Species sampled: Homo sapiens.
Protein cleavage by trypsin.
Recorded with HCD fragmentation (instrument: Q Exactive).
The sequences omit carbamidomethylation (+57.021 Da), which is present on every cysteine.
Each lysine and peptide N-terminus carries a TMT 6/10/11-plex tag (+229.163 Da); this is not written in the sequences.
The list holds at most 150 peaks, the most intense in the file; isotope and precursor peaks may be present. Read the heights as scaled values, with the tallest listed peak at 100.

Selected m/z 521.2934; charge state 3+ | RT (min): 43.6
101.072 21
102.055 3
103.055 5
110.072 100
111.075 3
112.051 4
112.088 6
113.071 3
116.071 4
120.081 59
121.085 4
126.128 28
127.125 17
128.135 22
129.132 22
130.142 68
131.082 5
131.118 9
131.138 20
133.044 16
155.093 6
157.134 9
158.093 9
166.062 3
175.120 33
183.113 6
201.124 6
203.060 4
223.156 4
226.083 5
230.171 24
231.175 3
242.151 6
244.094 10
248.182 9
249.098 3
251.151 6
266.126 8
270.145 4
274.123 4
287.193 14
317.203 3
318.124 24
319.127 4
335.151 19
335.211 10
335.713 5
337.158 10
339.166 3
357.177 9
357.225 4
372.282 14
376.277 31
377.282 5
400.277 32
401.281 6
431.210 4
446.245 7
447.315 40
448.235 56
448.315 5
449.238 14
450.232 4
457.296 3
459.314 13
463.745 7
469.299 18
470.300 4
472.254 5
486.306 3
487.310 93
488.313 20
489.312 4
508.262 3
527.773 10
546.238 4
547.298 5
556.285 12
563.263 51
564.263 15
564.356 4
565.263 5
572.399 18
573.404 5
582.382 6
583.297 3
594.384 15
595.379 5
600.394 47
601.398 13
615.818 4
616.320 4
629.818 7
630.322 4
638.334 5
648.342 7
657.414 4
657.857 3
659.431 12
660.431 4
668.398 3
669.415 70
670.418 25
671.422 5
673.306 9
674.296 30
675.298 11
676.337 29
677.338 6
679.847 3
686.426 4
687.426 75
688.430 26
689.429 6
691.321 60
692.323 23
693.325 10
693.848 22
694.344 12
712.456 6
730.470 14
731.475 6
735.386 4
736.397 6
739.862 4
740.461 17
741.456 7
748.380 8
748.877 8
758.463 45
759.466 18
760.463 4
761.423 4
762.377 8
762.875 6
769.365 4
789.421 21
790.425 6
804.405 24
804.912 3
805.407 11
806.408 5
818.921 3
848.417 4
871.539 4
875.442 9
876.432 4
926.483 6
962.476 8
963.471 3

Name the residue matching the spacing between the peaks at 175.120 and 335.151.
Measured gap 160.031 versus residue mass 160.031: a match to cysteine (C) with carbamidomethylation.

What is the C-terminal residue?
Residue: arginine (R).

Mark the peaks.
b3: 487.310
b5: 687.426
b5-H2O: 669.415
reporter: 130.142
y5: 691.321
y3: 448.235
y4: 563.263
b4: 600.394
b6: 758.463
y1: 175.120
b2: 400.277
y5-NH3: 674.296
reporter: 126.128
b5 M+1: 688.430
b5-H2O M+1: 670.418
y2-NH3: 318.124
intact tag: 230.171
y6: 804.405
y5 M+1: 692.323
reporter: 128.135
reporter: 129.132
imm Q: 101.072
b3 M+1: 488.313
reporter: 131.138
y2: 335.151
b6 M+1: 759.466
b3-H2O: 469.299
a4: 572.399
reporter: 127.125
imm C(cam): 133.044
y4 M+1: 564.263
a6: 730.470
b1: 287.193
y3 M+1: 449.238
a2: 372.282
a3: 459.314
b4 M+1: 601.398
a5: 659.431
y5-NH3 M+1: 675.298
y6 M+1: 805.407
y5 M+2: 693.325
internal QD: 244.094
y5-H2O++: 337.158
internal LQD: 357.177
y1-NH3: 158.093
y5-H2O: 673.306
y7: 875.442
y8: 962.476
b2 M+1: 401.281
b4-H2O: 582.382
b5 M+2: 689.429
a6 M+1: 731.475
internal LS-H2O: 183.113
internal LS: 201.124
internal LQ: 242.151
imm R-NH3: 112.088
a4 M+1: 573.404
y6 M+2: 806.408
y4 M+2: 565.263
b5-H2O M+2: 671.422
internal LC: 274.123
b6 M+2: 760.463
y3-NH3: 431.210
y4-NH3: 546.238
b3 M+2: 489.312
a5 M+1: 660.431
y2-NH3 M+1: 319.127
b3-H2O M+1: 470.300
intact tag M+1: 231.175
y8 M+1: 963.471

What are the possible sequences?
GLSLSALQDLCR 99%

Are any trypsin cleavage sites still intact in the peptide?
The peptide contains none.

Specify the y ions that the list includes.
y1, y2, y3, y4, y5, y6, y7 and y8.

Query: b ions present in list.
b1, b2, b3, b4, b5 and b6.